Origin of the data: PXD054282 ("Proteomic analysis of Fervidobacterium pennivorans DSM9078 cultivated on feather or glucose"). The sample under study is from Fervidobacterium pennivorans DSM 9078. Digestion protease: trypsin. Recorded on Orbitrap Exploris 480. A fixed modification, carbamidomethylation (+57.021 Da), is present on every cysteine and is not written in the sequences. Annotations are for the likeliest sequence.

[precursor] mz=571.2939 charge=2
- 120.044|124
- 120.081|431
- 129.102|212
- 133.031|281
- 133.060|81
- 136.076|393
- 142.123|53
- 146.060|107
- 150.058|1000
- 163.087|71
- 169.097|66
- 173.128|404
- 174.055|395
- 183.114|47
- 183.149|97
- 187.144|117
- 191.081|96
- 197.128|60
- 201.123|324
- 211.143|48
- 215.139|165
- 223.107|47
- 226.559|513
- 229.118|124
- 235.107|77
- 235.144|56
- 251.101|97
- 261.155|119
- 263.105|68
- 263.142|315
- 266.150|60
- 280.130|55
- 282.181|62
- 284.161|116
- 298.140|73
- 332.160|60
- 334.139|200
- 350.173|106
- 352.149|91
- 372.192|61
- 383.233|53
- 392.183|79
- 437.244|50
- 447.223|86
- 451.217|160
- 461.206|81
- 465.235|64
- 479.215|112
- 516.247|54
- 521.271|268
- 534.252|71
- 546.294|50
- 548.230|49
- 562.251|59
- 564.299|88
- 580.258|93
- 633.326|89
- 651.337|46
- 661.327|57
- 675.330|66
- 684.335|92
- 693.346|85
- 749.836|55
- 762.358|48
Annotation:
y(1) +M 150.058
y(2) +L 263.142
y(3) +S 350.173
b(2) +IT 215.139
b(4) +SY 465.235
b(5) +V 564.299
b(6) +E 693.346
y(3)-H2O 332.160
b(2)-H2O 197.128
b(3)-H2O 284.161
b(4)-H2O 447.223
b(5)-H2O 546.294
b(6)-H2O 675.330
a(2) 187.144
internal-TSY-H2O 334.139
internal-TSY 352.149
internal-YVE 392.183
internal-TSYV 451.217
internal-SYVE 479.215
immonium Y 136.076
Proposed peptide: ITSYVEVSLM
Estimated confidence: high
Alternative assignments: -
Error: -0.4 ppm
Matched intensity: 39%
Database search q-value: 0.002
Neutral mass: 1140.573 Da
Residues whose order the peaks leave open: I1-T2, S3-Y4